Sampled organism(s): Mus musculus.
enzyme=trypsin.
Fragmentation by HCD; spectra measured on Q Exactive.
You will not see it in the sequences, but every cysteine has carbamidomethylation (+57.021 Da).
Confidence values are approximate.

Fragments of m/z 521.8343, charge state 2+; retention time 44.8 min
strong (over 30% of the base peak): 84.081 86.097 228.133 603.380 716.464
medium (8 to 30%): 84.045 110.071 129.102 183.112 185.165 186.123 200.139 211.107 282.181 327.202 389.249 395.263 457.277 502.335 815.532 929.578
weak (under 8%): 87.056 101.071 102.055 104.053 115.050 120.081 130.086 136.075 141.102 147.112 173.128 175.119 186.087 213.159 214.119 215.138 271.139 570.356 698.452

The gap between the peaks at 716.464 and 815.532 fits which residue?
Difference 99.068, in line with valine (V) (residue mass 99.068).

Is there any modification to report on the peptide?
Yes; a diglycine remnant of ubiquitin on K7.

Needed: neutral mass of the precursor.
Computed: 1041.654 Da. Method: (m/z − 1.00728) × 2.

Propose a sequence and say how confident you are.
#1 LNVLTLK(gg)K 99%

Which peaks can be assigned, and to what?
147.11 y1 | 389.25 y2 | 502.34 y3 | 603.38 y4 | 716.46 y5 | 815.53 y6 | 929.58 y7 | 228.13 b2 | 327.20 b3 | 129.10 y1-H2O | 130.09 y1-NH3 | 698.45 y5-H2O | 211.11 b2-NH3 | 200.14 a2 | 185.17 internal-VL-CO | 186.12 internal-NV-CO | 213.16 internal-VL | 214.12 internal-NV | 215.14 internal-LT | 457.28 internal-TLK(gg) | 570.36 internal-LTLK(gg) | 84.08 imm. K-NH3 | 86.10 imm. L/I | 87.06 imm. N

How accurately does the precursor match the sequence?
theoretical_mz=521.8346; error=-0.6 ppm.

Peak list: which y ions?
y1, y2, y3, y4, y5, y6 and y7.